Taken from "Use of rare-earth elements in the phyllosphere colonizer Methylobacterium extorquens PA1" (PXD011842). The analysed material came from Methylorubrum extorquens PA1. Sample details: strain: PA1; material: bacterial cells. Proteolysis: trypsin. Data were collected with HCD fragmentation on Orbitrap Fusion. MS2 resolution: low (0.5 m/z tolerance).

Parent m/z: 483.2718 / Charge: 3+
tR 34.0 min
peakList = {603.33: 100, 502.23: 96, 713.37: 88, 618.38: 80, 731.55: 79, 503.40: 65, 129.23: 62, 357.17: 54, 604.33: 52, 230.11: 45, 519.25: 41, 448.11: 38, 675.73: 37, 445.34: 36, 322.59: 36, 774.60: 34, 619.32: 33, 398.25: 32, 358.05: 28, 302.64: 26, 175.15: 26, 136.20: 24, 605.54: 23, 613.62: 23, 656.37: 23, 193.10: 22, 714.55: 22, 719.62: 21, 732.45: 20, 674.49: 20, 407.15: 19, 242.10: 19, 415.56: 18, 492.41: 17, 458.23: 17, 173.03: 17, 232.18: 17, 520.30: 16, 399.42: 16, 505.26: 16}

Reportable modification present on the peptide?
No.

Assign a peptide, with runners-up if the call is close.
GYKVAVVGATGNVGR
Reliability: 99%

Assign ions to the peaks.
136.20 is Imm-Y, 175.15 is y1, 193.10 is a2, 232.18 is y2, 415.56 is y9^2, 445.34 is y4, 448.11 is b4, 502.23 is y5, 519.25 is b5, 520.30 is b5 13C, 603.33 is y6, 604.33 is y6 13C, 618.38 is b6, 619.32 is b6 13C, 674.49 is y7, 731.55 is y8, 732.45 is y8 13C, 774.60 is b8

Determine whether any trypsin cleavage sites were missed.
Yes, 1; the enzyme did not cut after K3.

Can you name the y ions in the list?
y1, y2, y4, y5, y6, y7, y8 and y9.

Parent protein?
Aspartate-semialdehyde dehydrogenase (asd, A0AAX3W9M7), residues 2 to 16 (not unique: other genes encoding it, 1).

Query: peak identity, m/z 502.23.
Ion y5 is the peak at m/z 502.23: the last 5 residues (GNVGR), charge 1+.